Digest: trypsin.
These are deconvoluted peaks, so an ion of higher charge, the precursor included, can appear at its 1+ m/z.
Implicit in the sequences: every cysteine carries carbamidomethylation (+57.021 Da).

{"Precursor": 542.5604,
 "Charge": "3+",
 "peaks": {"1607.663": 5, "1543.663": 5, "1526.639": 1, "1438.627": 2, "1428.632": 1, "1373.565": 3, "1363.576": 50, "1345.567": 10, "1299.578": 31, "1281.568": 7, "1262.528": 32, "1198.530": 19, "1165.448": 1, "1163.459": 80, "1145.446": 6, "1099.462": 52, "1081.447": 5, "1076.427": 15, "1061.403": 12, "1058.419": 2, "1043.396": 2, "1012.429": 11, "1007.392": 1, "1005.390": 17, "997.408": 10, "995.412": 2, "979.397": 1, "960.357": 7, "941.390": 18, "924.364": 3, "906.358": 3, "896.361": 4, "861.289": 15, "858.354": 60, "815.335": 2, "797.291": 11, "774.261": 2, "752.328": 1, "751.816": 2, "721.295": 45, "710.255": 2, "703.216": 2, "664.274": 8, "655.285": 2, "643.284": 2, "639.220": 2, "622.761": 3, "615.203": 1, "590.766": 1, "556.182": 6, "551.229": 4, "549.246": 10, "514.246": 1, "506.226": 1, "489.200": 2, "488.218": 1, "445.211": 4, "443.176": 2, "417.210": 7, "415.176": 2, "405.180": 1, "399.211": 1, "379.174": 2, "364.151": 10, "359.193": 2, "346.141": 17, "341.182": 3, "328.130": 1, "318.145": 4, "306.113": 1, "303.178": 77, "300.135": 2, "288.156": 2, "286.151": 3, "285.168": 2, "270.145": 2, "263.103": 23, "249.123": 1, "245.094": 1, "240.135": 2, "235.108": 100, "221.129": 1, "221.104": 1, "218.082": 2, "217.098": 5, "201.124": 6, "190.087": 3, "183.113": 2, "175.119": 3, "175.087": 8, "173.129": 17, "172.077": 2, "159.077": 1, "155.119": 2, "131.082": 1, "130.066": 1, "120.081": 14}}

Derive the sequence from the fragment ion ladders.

The uncharged mass of the precursor at m/z 542.5604 (3+) is 1624.659 Da.

Stepping through the y ions from the C-terminus, beginning from water plus a proton (19.018):
y1 175.119: +156.101 = R
y2 303.178: +128.059 = Q
y4 549.246: +246.068 = possibly D + M (order not shown)
y5 664.274: +115.028 = D
y6 721.295: +57.021 = G
y7 858.354: +137.059 = H
y8 1005.390: +147.036 = M(+15.99)
y9 1076.427: +71.037 = A
y10 1163.459: +87.032 = S
y11 1262.528: +99.069 = V
y12 1363.576: +101.048 = T
Whole peptide (MH+) minus the last y ion: 262.09 = possibly D + F, or M + M (order not shown)

b ions read from the N-terminal end; the starting point is a proton (1.007):
b2 263.103: +262.096 = possibly D + F, or M + M (order not shown)
b3 364.151: +101.048 = T

So far the sequence reads <gap 262.096>TVSAM[+15.9949]HGD<gap 246.068>QR, with masses in place of the unread parts.

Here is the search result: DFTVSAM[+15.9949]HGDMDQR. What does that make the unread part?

The gap of 262.096 is DF, calculated 262.095.
The gap of 246.068 is MD, calculated 246.067.
Its calculated mass is 1624.661 Da, and the precursor gives 1624.659.

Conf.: 99%
Labelled peaks: 120.081 -> Imm-F; 131.082 -> int(SA-28); 159.077 -> int(SA); 173.129 -> int(TV-28); 175.119 -> y1; 183.113 -> int(TV-18); 201.124 -> int(TV); 221.129 -> int(FT-28); 235.108 -> a2; 245.094 -> b2-18; 249.123 -> int(FT); 263.103 -> b2; 270.145 -> int(TVS-18); 285.168 -> y2-18; 286.151 -> y2-17; 288.156 -> int(TVS); 303.178 -> y2; 306.113 -> int(SAM[+15.9949]); 346.141 -> b3-18; 359.193 -> int(TVSA); 364.151 -> b3; 405.180 -> int(VSAM[+15.9949]); 445.211 -> b4-18; 549.246 -> y4; 622.761 -> y11-18(2+); 664.274 -> y5; 721.295 -> y6; 858.354 -> y7; 941.390 -> y8-64; 1005.390 -> y8; 1012.429 -> y9-64; 1058.419 -> y9-18; 1076.427 -> y9; 1099.462 -> y10-64; 1145.446 -> y10-18; 1163.459 -> y10; 1198.530 -> y11-64; 1262.528 -> y11; 1299.578 -> y12-64; 1345.567 -> y12-18; 1363.576 -> y12